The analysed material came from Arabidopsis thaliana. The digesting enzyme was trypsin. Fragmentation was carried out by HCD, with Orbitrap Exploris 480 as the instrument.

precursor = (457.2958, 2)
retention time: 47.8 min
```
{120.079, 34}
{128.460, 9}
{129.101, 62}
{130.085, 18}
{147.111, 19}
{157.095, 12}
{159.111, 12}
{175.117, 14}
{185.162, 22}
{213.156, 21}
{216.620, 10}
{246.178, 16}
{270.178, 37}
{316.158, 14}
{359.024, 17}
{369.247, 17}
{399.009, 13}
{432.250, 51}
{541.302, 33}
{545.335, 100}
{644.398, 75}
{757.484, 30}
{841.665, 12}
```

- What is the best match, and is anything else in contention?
  1) GVIVLVTGR (prob. 99%)

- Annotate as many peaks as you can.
  y1 at 175.12 | y4 at 432.25 | y5 at 545.34 | y6 at 644.40 | y7 at 757.48 | b2 at 157.10 | b3 at 270.18 | b4 at 369.25 | y3-17 at 316.16 | a2 at 129.10 | VI-28 internal at 185.16 | VI internal at 213.16

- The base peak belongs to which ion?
  For m/z 545.335, the assignment is y5: the last 5 residues (LVTGR), charge 1+.

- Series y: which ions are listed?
  y1, y4, y5, y6 and y7.